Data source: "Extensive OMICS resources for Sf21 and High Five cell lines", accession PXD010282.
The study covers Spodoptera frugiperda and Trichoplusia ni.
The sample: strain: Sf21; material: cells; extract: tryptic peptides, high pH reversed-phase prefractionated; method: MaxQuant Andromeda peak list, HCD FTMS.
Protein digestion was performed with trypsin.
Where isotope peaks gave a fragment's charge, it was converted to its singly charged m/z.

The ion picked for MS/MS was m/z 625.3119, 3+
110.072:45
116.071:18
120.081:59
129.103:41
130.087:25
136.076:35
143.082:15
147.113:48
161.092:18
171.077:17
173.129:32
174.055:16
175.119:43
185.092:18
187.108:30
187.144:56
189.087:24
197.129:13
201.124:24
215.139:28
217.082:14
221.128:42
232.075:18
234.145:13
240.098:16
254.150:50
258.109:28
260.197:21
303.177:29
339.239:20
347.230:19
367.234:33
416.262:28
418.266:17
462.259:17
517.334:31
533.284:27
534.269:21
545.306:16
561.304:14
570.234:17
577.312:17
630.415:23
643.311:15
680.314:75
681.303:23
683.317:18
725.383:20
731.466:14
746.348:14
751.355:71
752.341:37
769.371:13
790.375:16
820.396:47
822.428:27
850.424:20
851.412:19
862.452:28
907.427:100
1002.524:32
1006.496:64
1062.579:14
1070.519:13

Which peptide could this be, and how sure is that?
GM(+15.99)DHIIEDDTTIVATVK, confident, 99%

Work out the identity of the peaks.
110.072 [immonium H]; 129.103 [y1-H2O]; 130.087 [y1-NH3]; 147.113 [y1]; 201.124 [y4-NH3++]; 347.230 [y3]; 418.266 [y4]; 517.334 [y5]; 570.234 [b5]; 630.415 [y6]; 683.317 [b6]; 731.466 [y7]

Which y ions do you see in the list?
y1, y3, y4, y5, y6 and y7.

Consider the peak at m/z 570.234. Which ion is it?
The signal at m/z 570.234 is annotated b5: the first 5 residues (GMDHI), charge 1+.

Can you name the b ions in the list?
b5 and b6.

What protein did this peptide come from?
Actin-interacting protein 1 (LOC118277804, A0A9R0EYT5, Spodoptera frugiperda), residues 412 to 428 (shared; other genes: 1).